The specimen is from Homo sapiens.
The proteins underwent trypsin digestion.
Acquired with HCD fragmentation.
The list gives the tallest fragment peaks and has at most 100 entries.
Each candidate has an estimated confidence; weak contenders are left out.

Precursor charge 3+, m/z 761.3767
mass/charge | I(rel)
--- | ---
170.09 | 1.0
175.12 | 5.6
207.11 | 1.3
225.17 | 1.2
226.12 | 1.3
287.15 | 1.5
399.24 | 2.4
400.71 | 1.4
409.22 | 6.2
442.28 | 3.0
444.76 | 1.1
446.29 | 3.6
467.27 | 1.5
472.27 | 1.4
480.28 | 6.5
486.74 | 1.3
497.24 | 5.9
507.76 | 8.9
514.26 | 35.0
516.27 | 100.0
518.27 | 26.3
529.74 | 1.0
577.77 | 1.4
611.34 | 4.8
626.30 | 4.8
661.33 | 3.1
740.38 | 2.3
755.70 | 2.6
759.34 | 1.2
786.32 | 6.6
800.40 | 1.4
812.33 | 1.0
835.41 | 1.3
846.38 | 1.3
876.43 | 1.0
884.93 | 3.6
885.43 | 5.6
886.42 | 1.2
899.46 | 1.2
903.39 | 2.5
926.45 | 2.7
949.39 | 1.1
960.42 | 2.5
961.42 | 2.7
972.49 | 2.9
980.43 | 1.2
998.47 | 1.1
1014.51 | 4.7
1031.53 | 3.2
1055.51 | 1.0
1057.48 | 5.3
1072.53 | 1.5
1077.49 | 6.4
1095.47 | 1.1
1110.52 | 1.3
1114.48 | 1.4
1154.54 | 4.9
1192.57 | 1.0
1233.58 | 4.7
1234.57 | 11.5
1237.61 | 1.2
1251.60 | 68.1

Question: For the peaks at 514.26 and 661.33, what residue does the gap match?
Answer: Gap: 147.07 | Match: phenylalanine (F) | Residue mass: 147.07

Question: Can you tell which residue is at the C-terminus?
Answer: It is arginine (R).

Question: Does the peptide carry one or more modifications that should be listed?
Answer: No, nothing to report.

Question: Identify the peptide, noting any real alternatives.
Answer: RLEDFRVDPPMGEEGNHKR [99%]

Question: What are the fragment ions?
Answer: 516.27 = b8^2, 1251.60 = y11, 514.26 = b4, 518.27 = internal DFRV, 1234.57 = y11-NH3, 507.76 = b8-NH3^2, 409.22 = b6^2, 497.24 = b4-NH3, 175.12 = y1, 885.43 = y15^2 13C, 1154.54 = y10, 626.30 = y11^2, 611.34 = y5, 1014.51 = b8-NH3, 1233.58 = y11-H2O, 884.93 = y15^2, 1031.53 = b8, 661.33 = b5, 926.45 = y8, 755.70 = precursor-NH3^3, 399.24 = b3, 740.38 = y6, 577.77 = y10^2, 800.40 = b6-NH3, 400.71 = b6-NH3^2, 876.43 = y15-NH3^2

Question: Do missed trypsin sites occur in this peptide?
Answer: n = 3; after R1, R6 and K18.

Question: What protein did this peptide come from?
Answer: La-related protein 1 (LARP1, Q6PKG0), residues 1020 to 1038.

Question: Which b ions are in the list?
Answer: b3, b4, b5, b6 and b8.